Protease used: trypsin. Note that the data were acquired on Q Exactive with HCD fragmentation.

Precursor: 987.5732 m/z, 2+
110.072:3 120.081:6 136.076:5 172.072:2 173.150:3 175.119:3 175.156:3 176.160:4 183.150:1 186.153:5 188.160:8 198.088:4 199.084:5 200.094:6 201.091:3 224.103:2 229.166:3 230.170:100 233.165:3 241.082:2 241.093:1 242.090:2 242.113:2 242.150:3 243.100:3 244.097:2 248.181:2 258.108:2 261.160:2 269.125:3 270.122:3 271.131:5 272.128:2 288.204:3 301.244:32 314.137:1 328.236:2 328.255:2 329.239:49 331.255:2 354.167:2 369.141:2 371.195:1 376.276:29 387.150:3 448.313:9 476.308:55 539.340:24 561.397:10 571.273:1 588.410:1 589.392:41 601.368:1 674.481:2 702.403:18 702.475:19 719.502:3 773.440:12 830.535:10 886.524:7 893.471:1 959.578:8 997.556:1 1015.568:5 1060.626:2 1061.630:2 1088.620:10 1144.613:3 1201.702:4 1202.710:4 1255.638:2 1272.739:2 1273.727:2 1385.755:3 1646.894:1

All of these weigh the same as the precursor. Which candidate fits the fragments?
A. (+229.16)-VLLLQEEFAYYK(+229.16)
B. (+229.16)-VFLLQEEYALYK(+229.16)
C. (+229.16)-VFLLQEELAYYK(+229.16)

Option C.

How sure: confident
Fragment ions: 376.276: y1, 539.340: y2, 702.403: y3, 773.440: y4, 886.524: y5, 1015.568: y6, 1144.613: y7, 1385.755: y9, 329.239: b1, 476.308: b2, 589.392: b3, 702.475: b4, 830.535: b5, 959.578: b6, 1088.620: b7, 1201.702: b8, 1272.739: b9, 997.556: y6-H2O, 1255.638: y8-NH3, 301.244: a1, 448.313: a2, 561.397: a3, 674.481: a4, 1060.626: a7, 233.165: int. FL-CO, 242.150: int. LQ, 258.108: int. QE, 261.160: int. FL, 369.141: int. QEE-H2O, 371.195: int. LQE, 387.150: int. QEE, 120.081: immonium F, 136.076: immonium Y, 230.170: cleaved tag, 1061.630: a7 13C, 1202.710: b8 13C